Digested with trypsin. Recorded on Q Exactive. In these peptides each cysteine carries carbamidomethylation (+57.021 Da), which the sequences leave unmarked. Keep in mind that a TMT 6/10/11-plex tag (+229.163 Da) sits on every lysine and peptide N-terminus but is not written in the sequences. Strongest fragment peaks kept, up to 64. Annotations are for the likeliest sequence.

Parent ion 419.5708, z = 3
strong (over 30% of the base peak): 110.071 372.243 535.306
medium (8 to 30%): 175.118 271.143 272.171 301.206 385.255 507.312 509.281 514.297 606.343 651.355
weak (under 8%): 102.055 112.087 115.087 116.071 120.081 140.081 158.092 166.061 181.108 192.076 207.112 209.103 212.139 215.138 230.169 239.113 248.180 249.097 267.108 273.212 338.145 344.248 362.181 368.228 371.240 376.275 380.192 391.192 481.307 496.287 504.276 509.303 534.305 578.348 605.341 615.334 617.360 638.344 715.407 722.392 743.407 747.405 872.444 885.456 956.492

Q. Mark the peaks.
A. y(1) +R (175.118) | y(2) +P (272.171) | y(3) +L (385.255) | y(4) +E (514.297) | y(5) +H (651.355) | y(6) +A (722.392) | y(7) +Y (885.456) | y(8) +A (956.492) | b(1) +A (301.206) | b(2) +A (372.243) | b(3) +Y (535.306) | b(4) +A (606.343) | b(5) +H (743.407) | b(6) +E (872.444) | y(1)-NH3 (158.092) | y(3)-NH3 (368.228) | y(4)-H2O (496.287) | a(1) (273.212) | a(2) (344.248) | a(3) (507.312) | a(4) (578.348) | a(5) (715.407) | int(AH-CO) (181.108) | int(AH) (209.103) | int(HE-CO) (239.113) | int(HE-H2O) (249.097) | int(HE) (267.108) | int(AHE) (338.145) | int(HEL-H2O) (362.181) | int(HEL) (380.192) | E immonium (102.055) | H immonium (110.071) | R-NH3 immonium (112.087) | whole tag (230.169)

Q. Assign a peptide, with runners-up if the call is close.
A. AAYAHELPR [0.99]